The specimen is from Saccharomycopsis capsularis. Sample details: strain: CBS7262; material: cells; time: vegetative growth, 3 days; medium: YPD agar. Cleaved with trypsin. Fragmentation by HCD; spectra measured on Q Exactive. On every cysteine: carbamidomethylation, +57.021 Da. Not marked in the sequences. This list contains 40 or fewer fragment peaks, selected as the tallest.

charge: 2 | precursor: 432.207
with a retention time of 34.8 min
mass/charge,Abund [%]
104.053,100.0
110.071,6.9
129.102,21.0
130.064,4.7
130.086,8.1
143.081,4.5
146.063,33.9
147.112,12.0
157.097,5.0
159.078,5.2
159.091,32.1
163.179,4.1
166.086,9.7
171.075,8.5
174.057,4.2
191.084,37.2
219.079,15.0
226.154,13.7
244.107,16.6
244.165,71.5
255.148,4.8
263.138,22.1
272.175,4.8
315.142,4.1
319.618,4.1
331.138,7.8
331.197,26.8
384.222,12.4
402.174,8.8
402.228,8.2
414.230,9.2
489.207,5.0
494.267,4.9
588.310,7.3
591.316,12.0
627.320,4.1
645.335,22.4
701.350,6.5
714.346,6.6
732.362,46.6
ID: MSGWASPK 99%
PTMs: none
Calculated monoisotopic mass: 862.4007 Da
Share of listed intensity explained: 75%
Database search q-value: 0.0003
Protein match: Aconitate hydratase, mitochondrial (DASC09_030410, A0AAV5QMB7)
Location: 239-246
Observed mass: 862.399 Da
Marked peaks: M immonium at 104.05 | y1-H2O at 129.10 | y1-NH3 at 130.09 | y1 at 147.11 | W immonium at 159.09 | a2 at 191.08 | b2 at 219.08 | y2-H2O at 226.15 | int GW at 244.11 | y2 at 244.17 | int GWA at 315.14 | int SGW at 331.14 | y3 at 331.20 | y4-H2O at 384.22 | int SGWA at 402.17 | y4 at 402.23 | y5 at 588.31 | y6-H2O at 627.32 | y6 at 645.34 | y7-H2O at 714.35 | y7 at 732.36